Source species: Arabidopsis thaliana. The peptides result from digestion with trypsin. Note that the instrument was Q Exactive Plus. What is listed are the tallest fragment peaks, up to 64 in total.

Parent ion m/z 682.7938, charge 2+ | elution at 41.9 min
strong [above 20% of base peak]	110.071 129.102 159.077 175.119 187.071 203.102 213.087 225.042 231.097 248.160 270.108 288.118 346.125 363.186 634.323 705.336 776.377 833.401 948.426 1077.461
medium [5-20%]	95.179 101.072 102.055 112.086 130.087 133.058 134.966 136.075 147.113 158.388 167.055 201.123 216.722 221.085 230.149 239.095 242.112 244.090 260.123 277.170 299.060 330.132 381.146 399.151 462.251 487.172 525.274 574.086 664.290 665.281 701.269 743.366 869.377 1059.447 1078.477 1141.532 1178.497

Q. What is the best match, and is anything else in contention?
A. DATEDGANEVDTK
Probability correct: 0.99

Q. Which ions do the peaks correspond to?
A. 102.055: imm(E); 129.102: y1-H2O; 130.087: y1-NH3; 147.113: y1; 159.077: a2; 187.071: b2; 203.102: internal-TE-CO; 213.087: internal-TE-H2O; 230.149: y2-H2O; 231.097: internal-TE; 244.090: internal-NE; 248.160: y2; 260.123: a3; 270.108: b3-H2O; 288.118: b3; 346.125: internal-TED; 363.186: y3; 399.151: b4-H2O; 462.251: y4; 705.336: y6; 776.377: y7; 833.401: y8; 948.426: y9; 1059.447: y10-H2O; 1077.461: y10; 1178.497: y11

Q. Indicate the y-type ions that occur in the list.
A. y1, y2, y3, y4, y6, y7, y8, y9, y10 and y11.

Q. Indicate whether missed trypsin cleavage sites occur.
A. No missed cleavages.